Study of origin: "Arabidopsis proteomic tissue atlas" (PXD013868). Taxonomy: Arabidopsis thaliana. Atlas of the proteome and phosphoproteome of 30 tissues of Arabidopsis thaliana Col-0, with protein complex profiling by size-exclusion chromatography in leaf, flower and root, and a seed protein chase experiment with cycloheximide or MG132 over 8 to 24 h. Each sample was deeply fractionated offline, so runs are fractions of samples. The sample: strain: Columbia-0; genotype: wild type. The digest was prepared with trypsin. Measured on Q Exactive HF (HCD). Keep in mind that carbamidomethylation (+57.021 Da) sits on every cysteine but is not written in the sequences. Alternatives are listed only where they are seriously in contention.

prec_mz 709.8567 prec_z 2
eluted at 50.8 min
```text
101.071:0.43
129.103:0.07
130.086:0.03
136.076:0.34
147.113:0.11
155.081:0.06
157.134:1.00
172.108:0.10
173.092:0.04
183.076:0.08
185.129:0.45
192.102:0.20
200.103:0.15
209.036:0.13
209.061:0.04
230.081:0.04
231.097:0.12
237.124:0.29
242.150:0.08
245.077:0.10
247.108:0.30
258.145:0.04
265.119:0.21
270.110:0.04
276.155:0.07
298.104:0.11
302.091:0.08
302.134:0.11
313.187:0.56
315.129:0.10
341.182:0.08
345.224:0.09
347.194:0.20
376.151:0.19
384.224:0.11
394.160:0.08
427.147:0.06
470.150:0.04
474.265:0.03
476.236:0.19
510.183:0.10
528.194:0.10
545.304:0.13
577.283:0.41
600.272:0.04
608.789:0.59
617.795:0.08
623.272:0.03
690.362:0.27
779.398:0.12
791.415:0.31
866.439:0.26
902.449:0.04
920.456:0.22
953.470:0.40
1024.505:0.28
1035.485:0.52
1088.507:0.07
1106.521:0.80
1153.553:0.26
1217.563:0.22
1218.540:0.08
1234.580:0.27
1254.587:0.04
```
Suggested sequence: AIQADETLTEAEK
Certainty: 0.99
Chemical formula: C59H99N15O25; Explained intensity: 65%; Order not shown by the fragments: A1-I2
Assigned peaks: 157.13 a2 | 1106.52 y10 | 608.79 y11-H2O²⁺ | 313.19 b3 | 1035.49 y9 | 185.13 b2 | 101.07 immonium Q | 577.28 y5 | 791.42 y7 | 1234.58 y11 | 690.36 y6 | 1217.56 y11-NH3 | 920.46 y8 | 347.19 y3 | 476.24 y4 | 200.10 int QA | 231.10 int ET | 147.11 y1 | 384.22 b4 | 302.13 int TEA | 172.11 int QA-CO | 315.13 int QAD | 245.08 int DE | 242.15 int IQ | 617.80 y11²⁺ | 276.16 y2 | 1088.51 y10-H2O | 129.10 y1-H2O | 1254.59 b12-H2O | 258.15 y2-H2O | 902.45 y8-H2O | 130.09 y1-NH3